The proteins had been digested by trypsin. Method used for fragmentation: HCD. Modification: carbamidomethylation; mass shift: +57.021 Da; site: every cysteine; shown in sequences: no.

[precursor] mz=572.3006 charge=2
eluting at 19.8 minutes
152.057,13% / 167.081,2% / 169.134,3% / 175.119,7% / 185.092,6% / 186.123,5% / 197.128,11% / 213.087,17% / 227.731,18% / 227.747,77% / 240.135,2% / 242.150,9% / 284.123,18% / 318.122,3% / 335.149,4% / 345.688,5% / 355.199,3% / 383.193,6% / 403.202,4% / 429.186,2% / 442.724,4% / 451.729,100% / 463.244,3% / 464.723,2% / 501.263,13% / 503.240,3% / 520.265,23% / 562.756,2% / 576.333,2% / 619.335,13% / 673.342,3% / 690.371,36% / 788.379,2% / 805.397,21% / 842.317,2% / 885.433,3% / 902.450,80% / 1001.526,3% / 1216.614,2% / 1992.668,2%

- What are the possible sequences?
  AAVPDAVGKCR
Posterior probability: 99%

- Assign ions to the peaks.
  175.119	y1
335.149	y2
463.244	y3
520.265	y4
619.335	y5
690.371	y6
345.688	y6(2+)
805.397	y7
403.202	y7(2+)
902.450	y8
451.729	y8(2+)
1001.526	y9
501.263	y9(2+)
242.150	b3
318.122	y2-NH3
503.240	y4-NH3
673.342	y6-NH3
442.724	y8-H2O(2+)
169.134	VP-CO internal
185.092	PD-CO internal
186.123	GK internal
197.128	VP internal
213.087	PD internal
284.123	PDA internal
383.193	AVPD internal